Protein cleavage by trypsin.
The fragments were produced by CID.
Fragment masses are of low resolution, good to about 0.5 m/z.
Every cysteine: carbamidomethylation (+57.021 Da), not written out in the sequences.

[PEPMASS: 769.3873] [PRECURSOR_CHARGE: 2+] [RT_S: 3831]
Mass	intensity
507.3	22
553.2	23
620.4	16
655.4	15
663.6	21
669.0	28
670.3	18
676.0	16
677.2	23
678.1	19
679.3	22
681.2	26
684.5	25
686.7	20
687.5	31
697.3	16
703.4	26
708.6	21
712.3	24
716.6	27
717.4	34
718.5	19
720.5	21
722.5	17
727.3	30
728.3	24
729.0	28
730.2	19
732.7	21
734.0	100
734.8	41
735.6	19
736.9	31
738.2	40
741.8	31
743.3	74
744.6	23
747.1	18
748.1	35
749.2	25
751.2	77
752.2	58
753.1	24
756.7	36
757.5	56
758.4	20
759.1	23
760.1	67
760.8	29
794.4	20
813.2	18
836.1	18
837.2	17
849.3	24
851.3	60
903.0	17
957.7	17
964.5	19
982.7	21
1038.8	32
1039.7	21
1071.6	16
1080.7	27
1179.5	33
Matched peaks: 553.2: y4; 681.2: y5 +Q; 794.4: y6 +L; 851.3: y7 +G; 964.5: y8 +L; 1179.5: y10 +SQ; 712.3: y12^2 +ML; 670.3: b6-NH3; 760.1: p-H2O^2
Best hit: NMLSQLGLQNYEK (confident, 99%)
Modifications: none
Chemical formula: C66H108N18O22S
Matched intensity: 16%
Bonds covered: 7 of 12
Neutral mass: 1536.760 Da
Order not fixed by the main ion series: M2-L3, S4-Q5, N10-K13